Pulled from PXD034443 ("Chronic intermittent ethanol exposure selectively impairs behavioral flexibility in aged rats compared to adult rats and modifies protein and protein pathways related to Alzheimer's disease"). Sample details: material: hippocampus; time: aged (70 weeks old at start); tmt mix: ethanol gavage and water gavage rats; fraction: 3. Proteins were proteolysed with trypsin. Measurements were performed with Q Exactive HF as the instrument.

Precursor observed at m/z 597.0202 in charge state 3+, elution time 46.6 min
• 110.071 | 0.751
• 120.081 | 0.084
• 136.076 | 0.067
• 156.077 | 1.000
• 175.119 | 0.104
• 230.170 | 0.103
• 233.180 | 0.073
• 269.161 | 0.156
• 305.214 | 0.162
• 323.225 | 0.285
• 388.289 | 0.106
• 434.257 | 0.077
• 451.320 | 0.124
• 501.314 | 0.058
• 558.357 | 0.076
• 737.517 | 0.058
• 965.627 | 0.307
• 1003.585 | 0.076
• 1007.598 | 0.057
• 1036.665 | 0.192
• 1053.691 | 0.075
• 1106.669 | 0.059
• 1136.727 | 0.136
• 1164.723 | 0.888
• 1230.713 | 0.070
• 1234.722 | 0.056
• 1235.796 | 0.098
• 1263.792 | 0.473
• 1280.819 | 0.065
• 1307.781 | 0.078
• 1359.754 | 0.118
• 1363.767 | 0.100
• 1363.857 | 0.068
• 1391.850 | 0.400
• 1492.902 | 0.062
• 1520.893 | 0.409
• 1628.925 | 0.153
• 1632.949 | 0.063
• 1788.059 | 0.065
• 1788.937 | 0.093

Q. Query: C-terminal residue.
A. Histidine (H).

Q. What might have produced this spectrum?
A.
  [TMTpro]-K[TMTpro]LDAQVQELH | 99%

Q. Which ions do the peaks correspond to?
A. 110.07 = H immonium, 156.08 = y1, 269.16 = y2, 305.21 = intact tag, 737.52 = b1, 965.63 = b3, 1036.67 = b4, 1136.73 = a5, 1164.72 = b5, 1235.80 = a6, 1263.79 = b6, 1363.86 = a7, 1391.85 = b7, 1492.90 = a8, 1520.89 = b8

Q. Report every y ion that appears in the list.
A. y1 and y2.

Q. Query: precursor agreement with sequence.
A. Expected m/z 597.0203; deviation -0.2 ppm.